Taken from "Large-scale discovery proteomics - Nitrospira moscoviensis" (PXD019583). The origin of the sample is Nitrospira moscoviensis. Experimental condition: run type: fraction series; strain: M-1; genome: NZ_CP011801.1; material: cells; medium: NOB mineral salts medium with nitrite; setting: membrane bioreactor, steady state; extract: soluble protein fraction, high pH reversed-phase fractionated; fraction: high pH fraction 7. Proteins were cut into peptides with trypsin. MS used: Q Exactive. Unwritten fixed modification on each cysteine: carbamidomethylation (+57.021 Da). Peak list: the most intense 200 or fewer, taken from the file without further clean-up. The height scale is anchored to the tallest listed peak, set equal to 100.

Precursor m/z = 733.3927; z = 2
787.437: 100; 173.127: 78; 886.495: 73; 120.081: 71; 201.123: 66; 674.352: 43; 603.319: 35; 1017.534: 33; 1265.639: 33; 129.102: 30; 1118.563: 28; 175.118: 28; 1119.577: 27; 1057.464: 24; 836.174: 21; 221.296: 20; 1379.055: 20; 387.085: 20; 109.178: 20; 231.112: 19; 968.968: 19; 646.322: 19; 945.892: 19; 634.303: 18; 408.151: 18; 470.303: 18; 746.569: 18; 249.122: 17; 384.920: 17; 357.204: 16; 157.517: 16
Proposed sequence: SIFTMVLAGGKGER - 99%
Modified residues: none; Calculated mass: 1464.7759 Da; Intensity explained: 57%; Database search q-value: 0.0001; From protein: Glucose-1-phosphate adenylyltransferase (glgC1, A0A0K2GD78); Residues: 3-16; Taxon: Nitrospira moscoviensis; Measured neutral mass: 1464.771 Da; Order not shown by the fragments: S1-I2, F3-T4, G9-E13
What each peak is:
  120.081 immonium F
  173.127 a2+
  175.118 y1+
  201.123 b2+
  231.112 FT-H2O internal
  249.122 FT internal
  603.319 y6+
  674.352 y7+
  787.437 y8+
  886.495 y9+
  1017.534 y10+